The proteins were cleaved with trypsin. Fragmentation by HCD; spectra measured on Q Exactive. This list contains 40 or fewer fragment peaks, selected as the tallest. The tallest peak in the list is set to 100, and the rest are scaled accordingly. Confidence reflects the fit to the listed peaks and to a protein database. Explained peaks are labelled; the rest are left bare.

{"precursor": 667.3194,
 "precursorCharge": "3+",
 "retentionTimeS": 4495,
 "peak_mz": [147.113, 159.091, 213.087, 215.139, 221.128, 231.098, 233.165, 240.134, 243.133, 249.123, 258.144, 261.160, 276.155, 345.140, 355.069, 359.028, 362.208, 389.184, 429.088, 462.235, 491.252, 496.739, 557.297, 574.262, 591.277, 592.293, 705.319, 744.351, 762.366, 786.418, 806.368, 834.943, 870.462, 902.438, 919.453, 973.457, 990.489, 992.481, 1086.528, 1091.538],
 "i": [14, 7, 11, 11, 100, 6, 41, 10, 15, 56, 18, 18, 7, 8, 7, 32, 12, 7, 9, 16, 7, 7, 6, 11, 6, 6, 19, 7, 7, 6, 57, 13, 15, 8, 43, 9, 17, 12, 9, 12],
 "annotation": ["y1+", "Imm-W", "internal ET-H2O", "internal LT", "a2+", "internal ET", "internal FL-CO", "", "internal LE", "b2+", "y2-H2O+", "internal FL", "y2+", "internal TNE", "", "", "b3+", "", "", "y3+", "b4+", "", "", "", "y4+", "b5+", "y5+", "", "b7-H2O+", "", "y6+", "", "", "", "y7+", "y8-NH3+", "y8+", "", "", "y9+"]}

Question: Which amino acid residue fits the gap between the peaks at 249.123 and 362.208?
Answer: The match is leucine or isoleucine (L/I): gap 113.085, residue mass 113.084.

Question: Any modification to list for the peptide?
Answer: No, none.

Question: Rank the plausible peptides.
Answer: TFLETSTETALTNEWEK (prob. 99%)

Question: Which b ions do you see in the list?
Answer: b2, b3, b4 and b5.

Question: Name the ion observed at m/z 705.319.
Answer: m/z: 705.319 | Ion: y5+ | Description: the last 5 residues (NEWEK), charge 1+

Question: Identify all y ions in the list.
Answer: y1, y2, y3, y4, y5, y6, y7, y8 and y9.

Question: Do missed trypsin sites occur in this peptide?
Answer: No missed sites.